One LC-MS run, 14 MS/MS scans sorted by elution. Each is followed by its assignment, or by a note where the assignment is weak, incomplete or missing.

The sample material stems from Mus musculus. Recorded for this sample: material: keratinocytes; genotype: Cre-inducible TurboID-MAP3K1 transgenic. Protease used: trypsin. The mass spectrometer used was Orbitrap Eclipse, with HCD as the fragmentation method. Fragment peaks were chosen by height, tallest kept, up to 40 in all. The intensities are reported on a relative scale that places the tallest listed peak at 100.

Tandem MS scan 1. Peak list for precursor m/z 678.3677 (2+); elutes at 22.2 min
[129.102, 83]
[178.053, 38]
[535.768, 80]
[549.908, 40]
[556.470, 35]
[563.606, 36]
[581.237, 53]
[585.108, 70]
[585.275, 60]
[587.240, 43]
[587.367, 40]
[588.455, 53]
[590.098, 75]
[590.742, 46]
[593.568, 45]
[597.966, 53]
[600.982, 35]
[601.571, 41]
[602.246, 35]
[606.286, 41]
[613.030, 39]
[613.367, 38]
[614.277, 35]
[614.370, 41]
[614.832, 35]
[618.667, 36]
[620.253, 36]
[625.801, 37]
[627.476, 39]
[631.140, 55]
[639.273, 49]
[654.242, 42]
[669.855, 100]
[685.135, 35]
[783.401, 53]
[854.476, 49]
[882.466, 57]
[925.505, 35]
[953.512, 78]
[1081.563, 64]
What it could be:
  RLPE[Carbamidomethyl]ETVAQQK, 15%
  RLPEE[Carbamidomethyl]TVAQQK, 15%
The site of the modification is ambiguous.
Measured neutral mass: 1354.721 Da
Peak assignments for the leading candidate:
[129.102, 83] y1-H2O
[178.053, 38] none
[535.768, 80] none
[549.908, 40] none
[556.470, 35] none
[563.606, 36] none
[581.237, 53] none
[585.108, 70] none
[585.275, 60] none
[587.240, 43] none
[587.367, 40] none
[588.455, 53] none
[590.098, 75] none
[590.742, 46] none
[593.568, 45] none
[597.966, 53] none
[600.982, 35] none
[601.571, 41] none
[602.246, 35] none
[606.286, 41] none
[613.030, 39] none
[613.367, 38] none
[614.277, 35] none
[614.370, 41] none
[614.832, 35] none
[618.667, 36] none
[620.253, 36] none
[625.801, 37] none
[627.476, 39] none
[631.140, 55] none
[639.273, 49] none
[654.242, 42] none
[669.855, 100] prec-NH3^2+
[685.135, 35] none
[783.401, 53] b6
[854.476, 49] a7
[882.466, 57] b7
[925.505, 35] a8
[953.512, 78] b8
[1081.563, 64] b9

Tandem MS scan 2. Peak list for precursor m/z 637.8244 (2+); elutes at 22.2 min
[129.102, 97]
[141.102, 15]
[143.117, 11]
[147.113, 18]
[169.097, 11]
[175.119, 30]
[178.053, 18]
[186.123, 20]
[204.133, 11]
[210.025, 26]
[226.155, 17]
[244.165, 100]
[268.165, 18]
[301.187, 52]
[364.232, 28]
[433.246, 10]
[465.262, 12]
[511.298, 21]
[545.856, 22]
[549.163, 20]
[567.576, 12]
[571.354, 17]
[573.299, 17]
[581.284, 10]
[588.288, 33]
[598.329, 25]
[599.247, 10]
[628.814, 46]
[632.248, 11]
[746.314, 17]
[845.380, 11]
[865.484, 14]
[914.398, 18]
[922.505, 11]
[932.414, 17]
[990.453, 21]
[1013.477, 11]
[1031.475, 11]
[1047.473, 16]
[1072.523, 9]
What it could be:
  VK[Carbamidomethyl]ADC[Carbamidomethyl]DVSVPK, 50%
  VKAD[Carbamidomethyl]C[Carbamidomethyl]DVSVPK, 10%
  VKADC[Carbamidomethyl]D[Carbamidomethyl]VSVPK, 10%
The site of the modification is ambiguous.
Measured neutral mass: 1273.634 Da
Peak assignments for the leading candidate:
[129.102, 97] y1-H2O
[141.102, 15] none
[143.117, 11] none
[147.113, 18] y1
[169.097, 11] none
[175.119, 30] none
[178.053, 18] none
[186.123, 20] none
[204.133, 11] none
[210.025, 26] none
[226.155, 17] y2-H2O
[244.165, 100] y2
[268.165, 18] b2-NH3
[301.187, 52] none
[364.232, 28] none
[433.246, 10] none
[465.262, 12] none
[511.298, 21] none
[545.856, 22] none
[549.163, 20] none
[567.576, 12] none
[571.354, 17] none
[573.299, 17] none
[581.284, 10] none
[588.288, 33] y10^2+
[598.329, 25] none
[599.247, 10] none
[628.814, 46] prec-H2O^2+
[632.248, 11] none
[746.314, 17] b6
[845.380, 11] b7
[865.484, 14] none
[914.398, 18] b8-H2O
[922.505, 11] none
[932.414, 17] b8
[990.453, 21] y9
[1013.477, 11] b9-H2O
[1031.475, 11] b9
[1047.473, 16] none
[1072.523, 9] none

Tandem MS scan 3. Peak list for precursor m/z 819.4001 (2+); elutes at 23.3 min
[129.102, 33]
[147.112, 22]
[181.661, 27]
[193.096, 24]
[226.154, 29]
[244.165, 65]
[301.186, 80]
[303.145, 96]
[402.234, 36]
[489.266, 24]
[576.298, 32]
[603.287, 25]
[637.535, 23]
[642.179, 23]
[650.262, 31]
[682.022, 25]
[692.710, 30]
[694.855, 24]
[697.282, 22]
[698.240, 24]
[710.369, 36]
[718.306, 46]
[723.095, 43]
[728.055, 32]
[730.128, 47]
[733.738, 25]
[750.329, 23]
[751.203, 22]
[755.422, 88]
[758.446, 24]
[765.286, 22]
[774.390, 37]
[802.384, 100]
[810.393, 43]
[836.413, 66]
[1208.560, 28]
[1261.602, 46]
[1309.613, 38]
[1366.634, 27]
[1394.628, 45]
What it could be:
  [Carbamidomethyl]-YRPEAQPYSSTGPK, 55%
  YRPE[Carbamidomethyl]AQPYSSTGPK, 15%
The site of the modification is ambiguous.
Measured neutral mass: 1636.786 Da
Peak assignments for the leading candidate:
[129.102, 33] y1-H2O
[147.112, 22] y1
[181.661, 27] none
[193.096, 24] a1
[226.154, 29] y2-H2O
[244.165, 65] y2
[301.186, 80] y3
[303.145, 96] none
[402.234, 36] y4
[489.266, 24] y5
[576.298, 32] y6
[603.287, 25] b4
[637.535, 23] none
[642.179, 23] none
[650.262, 31] none
[682.022, 25] none
[692.710, 30] none
[694.855, 24] none
[697.282, 22] none
[698.240, 24] none
[710.369, 36] none
[718.306, 46] none
[723.095, 43] none
[728.055, 32] none
[730.128, 47] none
[733.738, 25] none
[750.329, 23] none
[751.203, 22] none
[755.422, 88] none
[758.446, 24] none
[765.286, 22] none
[774.390, 37] a6
[802.384, 100] b6
[810.393, 43] prec-H2O^2+
[836.413, 66] y8
[1208.560, 28] none
[1261.602, 46] y12
[1309.613, 38] none
[1366.634, 27] a12
[1394.628, 45] b12

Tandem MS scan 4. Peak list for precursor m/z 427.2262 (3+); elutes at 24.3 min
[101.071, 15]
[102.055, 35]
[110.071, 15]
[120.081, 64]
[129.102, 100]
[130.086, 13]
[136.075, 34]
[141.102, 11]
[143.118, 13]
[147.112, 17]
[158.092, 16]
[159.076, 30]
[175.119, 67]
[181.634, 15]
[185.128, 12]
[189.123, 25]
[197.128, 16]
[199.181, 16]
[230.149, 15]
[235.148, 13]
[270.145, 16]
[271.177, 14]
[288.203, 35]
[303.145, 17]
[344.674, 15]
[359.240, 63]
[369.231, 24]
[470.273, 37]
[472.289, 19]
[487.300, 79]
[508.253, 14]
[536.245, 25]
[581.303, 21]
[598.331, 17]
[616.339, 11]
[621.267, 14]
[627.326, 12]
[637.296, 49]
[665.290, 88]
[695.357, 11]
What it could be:
  [Carbamidomethyl]-TKFETEQALR, 35%
  TKFE[Carbamidomethyl]TEQALR, 35%
The site of the modification is ambiguous.
Measured neutral mass: 1278.657 Da
Peak assignments for the leading candidate:
[101.071, 15] immonium Q
[102.055, 35] immonium E
[110.071, 15] none
[120.081, 64] immonium F
[129.102, 100] none
[130.086, 13] none
[136.075, 34] none
[141.102, 11] none
[143.118, 13] none
[147.112, 17] none
[158.092, 16] y1-NH3
[159.076, 30] b1
[175.119, 67] y1
[181.634, 15] none
[185.128, 12] none
[189.123, 25] none
[197.128, 16] none
[199.181, 16] none
[230.149, 15] none
[235.148, 13] none
[270.145, 16] b2-NH3
[271.177, 14] y2-NH3
[288.203, 35] y2
[303.145, 17] none
[344.674, 15] none
[359.240, 63] y3
[369.231, 24] none
[470.273, 37] y4-NH3
[472.289, 19] none
[487.300, 79] y4
[508.253, 14] none
[536.245, 25] none
[581.303, 21] none
[598.331, 17] y5-H2O
[616.339, 11] y5
[621.267, 14] none
[627.326, 12] none
[637.296, 49] none
[665.290, 88] none
[695.357, 11] none

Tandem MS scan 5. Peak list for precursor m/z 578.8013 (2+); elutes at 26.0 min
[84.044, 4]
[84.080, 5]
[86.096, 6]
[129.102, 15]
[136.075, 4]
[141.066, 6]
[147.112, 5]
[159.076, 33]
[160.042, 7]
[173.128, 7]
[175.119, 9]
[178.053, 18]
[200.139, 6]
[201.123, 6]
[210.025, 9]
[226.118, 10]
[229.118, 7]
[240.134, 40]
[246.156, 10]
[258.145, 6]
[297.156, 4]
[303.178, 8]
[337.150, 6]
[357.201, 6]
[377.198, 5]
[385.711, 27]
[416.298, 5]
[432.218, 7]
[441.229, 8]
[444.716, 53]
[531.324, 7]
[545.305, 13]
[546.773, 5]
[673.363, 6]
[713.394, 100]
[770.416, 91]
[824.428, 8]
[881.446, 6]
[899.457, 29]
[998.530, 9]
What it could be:
  GTVEPQLE[Carbamidomethyl]AR, 75%
Measured neutral mass: 1155.588 Da
Peak assignments:
[84.044, 4] immonium E-H2O
[84.080, 5] none
[86.096, 6] immonium L/I
[129.102, 15] none
[136.075, 4] none
[141.066, 6] b2-H2O
[147.112, 5] none
[159.076, 33] b2
[160.042, 7] none
[173.128, 7] internal TV-CO
[175.119, 9] y1
[178.053, 18] none
[200.139, 6] none
[201.123, 6] internal TV
[210.025, 9] none
[226.118, 10] internal PQ
[229.118, 7] internal VE
[240.134, 40] b3-H2O
[246.156, 10] y2
[258.145, 6] b3
[297.156, 4] none
[303.178, 8] none
[337.150, 6] none
[357.201, 6] none
[377.198, 5] y6-NH3^2+
[385.711, 27] y6^2+
[416.298, 5] none
[432.218, 7] y3
[441.229, 8] y7-H2O^2+
[444.716, 53] none
[531.324, 7] none
[545.305, 13] y4
[546.773, 5] none
[673.363, 6] y5
[713.394, 100] none
[770.416, 91] y6
[824.428, 8] none
[881.446, 6] y7-H2O
[899.457, 29] y7
[998.530, 9] y8

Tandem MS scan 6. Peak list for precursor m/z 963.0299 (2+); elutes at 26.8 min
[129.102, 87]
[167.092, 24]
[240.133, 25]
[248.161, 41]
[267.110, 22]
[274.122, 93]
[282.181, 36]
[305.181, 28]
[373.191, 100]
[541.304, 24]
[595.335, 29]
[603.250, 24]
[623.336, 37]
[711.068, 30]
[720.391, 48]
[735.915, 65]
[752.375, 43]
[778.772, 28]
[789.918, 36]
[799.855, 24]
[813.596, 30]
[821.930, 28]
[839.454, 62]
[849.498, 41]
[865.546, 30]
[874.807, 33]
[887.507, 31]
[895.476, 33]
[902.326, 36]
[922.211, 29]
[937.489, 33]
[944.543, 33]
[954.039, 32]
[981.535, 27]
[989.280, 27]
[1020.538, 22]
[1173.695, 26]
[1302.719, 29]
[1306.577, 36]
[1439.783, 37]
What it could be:
  LC[Carbamidomethyl]VLHEK[Carbamidomethyl]TPVSEKVTK, 30%
  LC[Carbamidomethyl]VLHEKTPVSE[Carbamidomethyl]KVTK, 30%
  LC[Carbamidomethyl]VLHEKTPVSEK[Carbamidomethyl]VTK, 10%
The site of the modification is ambiguous.
Measured neutral mass: 1924.045 Da
Peak assignments for the leading candidate:
[129.102, 87] y1-H2O
[167.092, 24] none
[240.133, 25] none
[248.161, 41] y2
[267.110, 22] internal HE
[274.122, 93] b2
[282.181, 36] none
[305.181, 28] none
[373.191, 100] b3
[541.304, 24] none
[595.335, 29] a5
[603.250, 24] none
[623.336, 37] b5
[711.068, 30] none
[720.391, 48] y12^2+
[735.915, 65] none
[752.375, 43] b6
[778.772, 28] none
[789.918, 36] b13^2+
[799.855, 24] none
[813.596, 30] none
[821.930, 28] none
[839.454, 62] b14^2+
[849.498, 41] none
[865.546, 30] none
[874.807, 33] none
[887.507, 31] y8
[895.476, 33] none
[902.326, 36] none
[922.211, 29] none
[937.489, 33] b7
[944.543, 33] none
[954.039, 32] prec-H2O^2+
[981.535, 27] none
[989.280, 27] none
[1020.538, 22] b8-H2O
[1173.695, 26] y10
[1302.719, 29] y11
[1306.577, 36] none
[1439.783, 37] y12

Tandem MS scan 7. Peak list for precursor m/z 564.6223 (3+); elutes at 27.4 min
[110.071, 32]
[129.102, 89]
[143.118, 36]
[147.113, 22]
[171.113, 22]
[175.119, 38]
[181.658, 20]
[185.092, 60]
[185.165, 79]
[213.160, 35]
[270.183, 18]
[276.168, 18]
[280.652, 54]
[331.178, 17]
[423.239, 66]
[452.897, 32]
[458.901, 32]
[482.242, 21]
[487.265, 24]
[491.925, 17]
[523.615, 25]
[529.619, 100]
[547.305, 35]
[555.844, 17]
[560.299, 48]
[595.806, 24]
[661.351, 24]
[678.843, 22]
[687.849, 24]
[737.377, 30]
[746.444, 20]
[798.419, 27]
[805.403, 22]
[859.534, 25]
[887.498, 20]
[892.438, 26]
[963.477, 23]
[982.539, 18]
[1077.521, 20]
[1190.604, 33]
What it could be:
  [Carbamidomethyl]-LVTMLNASGSTHFTR, 80%
Measured neutral mass: 1690.845 Da
Peak assignments:
[110.071, 32] immonium H
[129.102, 89] none
[143.118, 36] a1
[147.113, 22] none
[171.113, 22] b1
[175.119, 38] y1
[181.658, 20] none
[185.092, 60] none
[185.165, 79] none
[213.160, 35] none
[270.183, 18] b2
[276.168, 18] y2
[280.652, 54] y4^2+
[331.178, 17] y5^2+
[423.239, 66] y3
[452.897, 32] none
[458.901, 32] none
[482.242, 21] y9^2+
[487.265, 24] none
[491.925, 17] none
[523.615, 25] none
[529.619, 100] none
[547.305, 35] none
[555.844, 17] none
[560.299, 48] y4
[595.806, 24] y11^2+
[661.351, 24] y5
[678.843, 22] none
[687.849, 24] none
[737.377, 30] none
[746.444, 20] none
[798.419, 27] none
[805.403, 22] y7
[859.534, 25] none
[887.498, 20] none
[892.438, 26] y8
[963.477, 23] y9
[982.539, 18] none
[1077.521, 20] y10
[1190.604, 33] y11

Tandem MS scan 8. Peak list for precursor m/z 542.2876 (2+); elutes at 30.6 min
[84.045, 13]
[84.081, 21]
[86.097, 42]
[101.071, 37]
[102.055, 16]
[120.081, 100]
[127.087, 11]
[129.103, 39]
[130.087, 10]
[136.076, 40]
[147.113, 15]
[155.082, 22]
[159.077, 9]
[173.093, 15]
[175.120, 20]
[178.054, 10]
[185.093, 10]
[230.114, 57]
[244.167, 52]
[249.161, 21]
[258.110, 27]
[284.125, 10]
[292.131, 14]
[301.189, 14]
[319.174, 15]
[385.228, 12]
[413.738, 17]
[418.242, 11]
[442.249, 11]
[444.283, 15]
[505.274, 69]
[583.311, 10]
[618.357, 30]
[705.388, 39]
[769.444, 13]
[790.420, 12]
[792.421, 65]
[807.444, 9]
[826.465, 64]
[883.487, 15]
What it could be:
  AE[Carbamidomethyl]GPEVSLPK, 45%
  [Carbamidomethyl]-AEGPEVSLPK, 15%
  AEGPE[Carbamidomethyl]VSLPK, 10%
The site of the modification is ambiguous.
Measured neutral mass: 1082.561 Da
Peak assignments for the leading candidate:
[84.045, 13] immonium E-H2O
[84.081, 21] immonium K-NH3
[86.097, 42] immonium L/I
[101.071, 37] none
[102.055, 16] immonium E
[120.081, 100] none
[127.087, 11] none
[129.103, 39] y1-H2O
[130.087, 10] y1-NH3
[136.076, 40] none
[147.113, 15] y1
[155.082, 22] none
[159.077, 9] none
[173.093, 15] none
[175.120, 20] none
[178.054, 10] none
[185.093, 10] none
[230.114, 57] a2
[244.167, 52] y2
[249.161, 21] none
[258.110, 27] b2
[284.125, 10] internal GPE
[292.131, 14] none
[301.189, 14] none
[319.174, 15] none
[385.228, 12] y7^2+
[413.738, 17] y8^2+
[418.242, 11] none
[442.249, 11] none
[444.283, 15] y4
[505.274, 69] none
[583.311, 10] none
[618.357, 30] none
[705.388, 39] none
[769.444, 13] y7
[790.420, 12] none
[792.421, 65] none
[807.444, 9] none
[826.465, 64] y8
[883.487, 15] none

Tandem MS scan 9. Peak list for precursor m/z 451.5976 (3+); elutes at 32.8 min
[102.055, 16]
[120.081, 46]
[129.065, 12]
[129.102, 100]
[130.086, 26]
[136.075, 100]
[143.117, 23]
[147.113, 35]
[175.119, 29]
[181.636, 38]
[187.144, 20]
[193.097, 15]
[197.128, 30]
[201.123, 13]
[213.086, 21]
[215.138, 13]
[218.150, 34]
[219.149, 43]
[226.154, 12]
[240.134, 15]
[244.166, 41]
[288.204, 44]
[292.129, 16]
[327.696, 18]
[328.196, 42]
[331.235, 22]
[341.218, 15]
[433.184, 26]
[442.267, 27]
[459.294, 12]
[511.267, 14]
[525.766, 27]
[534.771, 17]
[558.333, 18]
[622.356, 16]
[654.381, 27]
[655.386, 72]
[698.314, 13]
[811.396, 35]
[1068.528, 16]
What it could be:
  LKKPDVDIT[Formyl]APK, 15%
  [Formyl]-LKKPDVDITAPK, 15%
The site of the modification is ambiguous.
Measured neutral mass: 1351.771 Da
Peak assignments for the leading candidate:
[102.055, 16] none
[120.081, 46] none
[129.065, 12] none
[129.102, 100] y1-H2O
[130.086, 26] y1-NH3
[136.075, 100] none
[143.117, 23] none
[147.113, 35] y1
[175.119, 29] none
[181.636, 38] none
[187.144, 20] none
[193.097, 15] none
[197.128, 30] none
[201.123, 13] none
[213.086, 21] none
[215.138, 13] none
[218.150, 34] none
[219.149, 43] none
[226.154, 12] y2-H2O
[240.134, 15] none
[244.166, 41] y2
[288.204, 44] none
[292.129, 16] none
[327.696, 18] none
[328.196, 42] none
[331.235, 22] none
[341.218, 15] b6^2+
[433.184, 26] none
[442.267, 27] none
[459.294, 12] none
[511.267, 14] none
[525.766, 27] none
[534.771, 17] none
[558.333, 18] none
[622.356, 16] none
[654.381, 27] none
[655.386, 72] none
[698.314, 13] none
[811.396, 35] none
[1068.528, 16] none

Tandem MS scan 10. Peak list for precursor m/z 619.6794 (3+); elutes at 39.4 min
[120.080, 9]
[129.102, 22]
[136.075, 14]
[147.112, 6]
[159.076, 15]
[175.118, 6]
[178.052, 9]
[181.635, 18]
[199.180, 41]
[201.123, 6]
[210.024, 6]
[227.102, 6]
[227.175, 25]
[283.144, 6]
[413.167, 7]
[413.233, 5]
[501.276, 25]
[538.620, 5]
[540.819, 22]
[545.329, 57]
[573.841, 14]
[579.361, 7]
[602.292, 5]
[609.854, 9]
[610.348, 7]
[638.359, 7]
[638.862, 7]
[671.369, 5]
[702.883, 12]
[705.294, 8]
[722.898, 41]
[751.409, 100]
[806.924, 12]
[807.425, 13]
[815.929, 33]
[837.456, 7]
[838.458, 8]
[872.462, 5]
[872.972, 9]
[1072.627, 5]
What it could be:
  LLEPEE[Carbamidomethyl]PGLSRPPLPR, 40%
  LLEPE[Carbamidomethyl]EPGLSRPPLPR, 25%
The site of the modification is ambiguous.
Measured neutral mass: 1856.016 Da
Peak assignments for the leading candidate:
[120.080, 9] none
[129.102, 22] none
[136.075, 14] none
[147.112, 6] none
[159.076, 15] none
[175.118, 6] y1
[178.052, 9] none
[181.635, 18] none
[199.180, 41] a2
[201.123, 6] internal LS
[210.024, 6] none
[227.102, 6] internal EP
[227.175, 25] b2
[283.144, 6] none
[413.167, 7] internal PEE[Carbamidomethyl]
[413.233, 5] none
[501.276, 25] y13^3+
[538.620, 5] none
[540.819, 22] none
[545.329, 57] y10^2+
[573.841, 14] none
[579.361, 7] y5
[602.292, 5] none
[609.854, 9] none
[610.348, 7] none
[638.359, 7] y11^2+
[638.862, 7] y11^2+ 13C
[671.369, 5] none
[702.883, 12] y12^2+
[705.294, 8] none
[722.898, 41] none
[751.409, 100] y13^2+
[806.924, 12] y14-H2O^2+
[807.425, 13] y14-H2O^2+ 13C
[815.929, 33] y14^2+
[837.456, 7] none
[838.458, 8] none
[872.462, 5] none
[872.972, 9] none
[1072.627, 5] y10-NH3

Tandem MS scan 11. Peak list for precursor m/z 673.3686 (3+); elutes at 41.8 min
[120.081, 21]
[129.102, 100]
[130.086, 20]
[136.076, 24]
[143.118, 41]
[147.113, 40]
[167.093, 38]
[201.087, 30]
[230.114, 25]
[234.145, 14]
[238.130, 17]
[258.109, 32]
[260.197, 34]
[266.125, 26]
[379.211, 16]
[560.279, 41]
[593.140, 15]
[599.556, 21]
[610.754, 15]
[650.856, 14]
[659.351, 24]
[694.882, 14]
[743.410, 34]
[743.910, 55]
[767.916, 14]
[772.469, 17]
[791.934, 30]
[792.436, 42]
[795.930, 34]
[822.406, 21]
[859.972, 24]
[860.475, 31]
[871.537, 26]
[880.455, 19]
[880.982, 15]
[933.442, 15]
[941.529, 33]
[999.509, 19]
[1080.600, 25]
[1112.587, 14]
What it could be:
  AEVKFE[Carbamidomethyl]GDTLVNRIELK, 40%
  AEVKFEGD[Carbamidomethyl]TLVNRIELK, 30%
The site of the modification is ambiguous.
Measured neutral mass: 2017.084 Da
Peak assignments for the leading candidate:
[120.081, 21] immonium F
[129.102, 100] y1-H2O
[130.086, 20] y1-NH3
[136.076, 24] none
[143.118, 41] none
[147.113, 40] y1
[167.093, 38] none
[201.087, 30] b2
[230.114, 25] none
[234.145, 14] none
[238.130, 17] none
[258.109, 32] none
[260.197, 34] y2
[266.125, 26] none
[379.211, 16] none
[560.279, 41] none
[593.140, 15] none
[599.556, 21] none
[610.754, 15] none
[650.856, 14] none
[659.351, 24] none
[694.882, 14] none
[743.410, 34] none
[743.910, 55] none
[767.916, 14] none
[772.469, 17] y6
[791.934, 30] none
[792.436, 42] none
[795.930, 34] y13^2+
[822.406, 21] none
[859.972, 24] y14^2+
[860.475, 31] y14^2+ 13C
[871.537, 26] y7
[880.455, 19] none
[880.982, 15] none
[933.442, 15] b8
[941.529, 33] none
[999.509, 19] none
[1080.600, 25] none
[1112.587, 14] none

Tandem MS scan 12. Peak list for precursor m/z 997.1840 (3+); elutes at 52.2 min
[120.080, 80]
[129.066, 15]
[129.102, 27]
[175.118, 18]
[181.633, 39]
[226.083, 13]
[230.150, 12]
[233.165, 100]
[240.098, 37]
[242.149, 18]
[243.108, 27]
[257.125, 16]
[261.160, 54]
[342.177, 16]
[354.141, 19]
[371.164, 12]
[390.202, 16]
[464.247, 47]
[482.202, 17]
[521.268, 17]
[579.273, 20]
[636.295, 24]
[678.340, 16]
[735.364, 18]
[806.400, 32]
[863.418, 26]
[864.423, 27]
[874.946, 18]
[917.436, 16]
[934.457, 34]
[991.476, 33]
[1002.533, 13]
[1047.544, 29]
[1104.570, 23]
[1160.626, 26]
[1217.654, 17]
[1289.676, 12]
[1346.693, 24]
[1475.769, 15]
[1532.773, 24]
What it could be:
  FLEQQNQVLQTKWE[Carbamidomethyl]LLQQVDTSTR, 65%
Measured neutral mass: 2988.530 Da
Peak assignments:
[120.080, 80] immonium F
[129.066, 15] none
[129.102, 27] none
[175.118, 18] y1
[181.633, 39] none
[226.083, 13] none
[230.150, 12] internal TK
[233.165, 100] a2
[240.098, 37] none
[242.149, 18] internal LQ
[243.108, 27] internal QN
[257.125, 16] internal QQ
[261.160, 54] b2
[342.177, 16] internal NQV
[354.141, 19] none
[371.164, 12] none
[390.202, 16] b3
[464.247, 47] y4
[482.202, 17] none
[521.268, 17] none
[579.273, 20] y5
[636.295, 24] none
[678.340, 16] y6
[735.364, 18] none
[806.400, 32] y7
[863.418, 26] none
[864.423, 27] none
[874.946, 18] none
[917.436, 16] y8-NH3
[934.457, 34] y8
[991.476, 33] none
[1002.533, 13] none
[1047.544, 29] y9
[1104.570, 23] none
[1160.626, 26] y10
[1217.654, 17] none
[1289.676, 12] none
[1346.693, 24] y11
[1475.769, 15] none
[1532.773, 24] y12

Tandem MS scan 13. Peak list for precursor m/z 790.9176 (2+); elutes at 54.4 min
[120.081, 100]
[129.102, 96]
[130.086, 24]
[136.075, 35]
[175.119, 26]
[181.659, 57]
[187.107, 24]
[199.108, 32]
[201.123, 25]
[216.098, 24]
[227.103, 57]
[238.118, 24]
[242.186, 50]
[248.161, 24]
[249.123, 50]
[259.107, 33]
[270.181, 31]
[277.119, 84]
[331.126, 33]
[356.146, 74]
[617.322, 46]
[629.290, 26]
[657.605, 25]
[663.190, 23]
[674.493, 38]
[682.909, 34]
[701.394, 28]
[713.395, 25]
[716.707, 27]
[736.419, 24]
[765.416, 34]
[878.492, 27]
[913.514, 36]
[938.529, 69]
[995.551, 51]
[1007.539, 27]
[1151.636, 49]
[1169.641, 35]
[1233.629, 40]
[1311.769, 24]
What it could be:
  [Carbamidomethyl]-GTDVNVFTTILTSR, 35%
Measured neutral mass: 1579.821 Da
Peak assignments:
[120.081, 100] immonium F
[129.102, 96] none
[130.086, 24] none
[136.075, 35] none
[175.119, 26] y1
[181.659, 57] none
[187.107, 24] none
[199.108, 32] none
[201.123, 25] none
[216.098, 24] b2
[227.103, 57] none
[238.118, 24] none
[242.186, 50] none
[248.161, 24] none
[249.123, 50] none
[259.107, 33] none
[270.181, 31] none
[277.119, 84] none
[331.126, 33] b3
[356.146, 74] none
[617.322, 46] none
[629.290, 26] none
[657.605, 25] none
[663.190, 23] none
[674.493, 38] none
[682.909, 34] none
[701.394, 28] none
[713.395, 25] none
[716.707, 27] none
[736.419, 24] none
[765.416, 34] none
[878.492, 27] none
[913.514, 36] none
[938.529, 69] y8
[995.551, 51] none
[1007.539, 27] none
[1151.636, 49] y10
[1169.641, 35] none
[1233.629, 40] none
[1311.769, 24] none

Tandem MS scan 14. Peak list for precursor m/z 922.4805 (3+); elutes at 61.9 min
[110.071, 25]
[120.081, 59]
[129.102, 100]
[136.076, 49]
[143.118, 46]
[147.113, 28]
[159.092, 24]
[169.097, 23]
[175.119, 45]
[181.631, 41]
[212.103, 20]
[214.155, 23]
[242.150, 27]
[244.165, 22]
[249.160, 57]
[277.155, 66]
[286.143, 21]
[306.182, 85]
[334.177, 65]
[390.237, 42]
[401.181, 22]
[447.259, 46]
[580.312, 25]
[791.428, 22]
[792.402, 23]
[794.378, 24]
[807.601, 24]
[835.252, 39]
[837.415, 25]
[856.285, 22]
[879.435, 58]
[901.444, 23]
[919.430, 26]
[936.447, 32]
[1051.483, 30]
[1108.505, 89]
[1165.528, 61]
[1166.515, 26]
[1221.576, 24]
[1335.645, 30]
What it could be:
  [Carbamidomethyl]-LYLLQQIGPNSFLIGGDSPDNKYR, 35%
Measured neutral mass: 2764.420 Da
Peak assignments:
[110.071, 25] none
[120.081, 59] immonium F
[129.102, 100] none
[136.076, 49] immonium Y
[143.118, 46] a1
[147.113, 28] none
[159.092, 24] none
[169.097, 23] none
[175.119, 45] y1
[181.631, 41] none
[212.103, 20] internal PN
[214.155, 23] internal LQ-CO
[242.150, 27] internal LQ
[244.165, 22] none
[249.160, 57] internal YL-CO
[277.155, 66] internal YL
[286.143, 21] none
[306.182, 85] a2
[334.177, 65] b2
[390.237, 42] internal YLL
[401.181, 22] none
[447.259, 46] b3
[580.312, 25] none
[791.428, 22] none
[792.402, 23] y6
[794.378, 24] none
[807.601, 24] none
[835.252, 39] none
[837.415, 25] none
[856.285, 22] none
[879.435, 58] y7
[901.444, 23] none
[919.430, 26] none
[936.447, 32] none
[1051.483, 30] y9
[1108.505, 89] y10
[1165.528, 61] none
[1166.515, 26] none
[1221.576, 24] y11
[1335.645, 30] none